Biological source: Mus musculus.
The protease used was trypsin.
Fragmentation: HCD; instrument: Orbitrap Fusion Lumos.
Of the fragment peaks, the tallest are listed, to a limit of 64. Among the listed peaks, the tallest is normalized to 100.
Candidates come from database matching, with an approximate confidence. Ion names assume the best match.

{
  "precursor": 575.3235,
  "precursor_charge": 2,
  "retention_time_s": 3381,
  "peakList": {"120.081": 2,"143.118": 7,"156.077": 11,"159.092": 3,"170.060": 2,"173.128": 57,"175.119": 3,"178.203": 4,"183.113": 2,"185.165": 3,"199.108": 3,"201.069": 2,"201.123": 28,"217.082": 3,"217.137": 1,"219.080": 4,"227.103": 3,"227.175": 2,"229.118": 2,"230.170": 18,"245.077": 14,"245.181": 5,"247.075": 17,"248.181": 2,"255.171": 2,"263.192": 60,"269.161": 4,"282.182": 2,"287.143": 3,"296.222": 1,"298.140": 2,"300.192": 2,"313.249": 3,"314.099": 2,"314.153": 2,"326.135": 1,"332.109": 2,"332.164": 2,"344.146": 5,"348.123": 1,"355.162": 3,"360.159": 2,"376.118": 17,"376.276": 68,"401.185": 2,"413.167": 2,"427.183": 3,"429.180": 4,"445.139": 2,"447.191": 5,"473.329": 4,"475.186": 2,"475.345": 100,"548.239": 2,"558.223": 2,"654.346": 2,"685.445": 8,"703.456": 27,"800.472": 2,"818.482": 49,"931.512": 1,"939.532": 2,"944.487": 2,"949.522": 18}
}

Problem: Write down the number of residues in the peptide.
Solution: A total of 8 residues.

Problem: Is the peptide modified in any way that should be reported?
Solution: Yes, the peptide is modified: a TMT 6/10/11-plex tag on K8.

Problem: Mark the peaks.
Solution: {"173.128": "a2+", "183.113": "b2-H2O+", "201.123": "b2+", "217.082": "int(DE-CO)", "219.080": "int(MD-CO)", "229.118": "int(EV)", "230.170": "whole tag", "245.077": "int(DE)", "247.075": "int(MD)", "314.153": "b3-H2O+", "326.135": "int(DEV-H2O)", "332.164": "b3+", "344.146": "int(DEV)", "360.159": "int(LMD)", "376.118": "int(MDE)", "376.276": "y1+", "429.180": "b4-H2O+", "447.191": "b4+", "475.186": "int(MDEV)", "475.345": "y2+", "558.223": "b5-H2O+", "685.445": "y4-H2O+", "703.456": "y4+", "800.472": "y5-H2O+", "818.482": "y5+", "931.512": "y6-H2O+", "949.522": "y6+"}

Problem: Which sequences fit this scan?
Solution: SLMDEVVK(tmt)
Est. probability: 0.98

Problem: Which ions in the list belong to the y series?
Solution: y1, y2, y4, y5 and y6.

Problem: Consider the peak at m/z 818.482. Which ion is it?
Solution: You are looking at y5+ at m/z 818.482, which corresponds to the last 5 residues (DEVVK), charge 1+.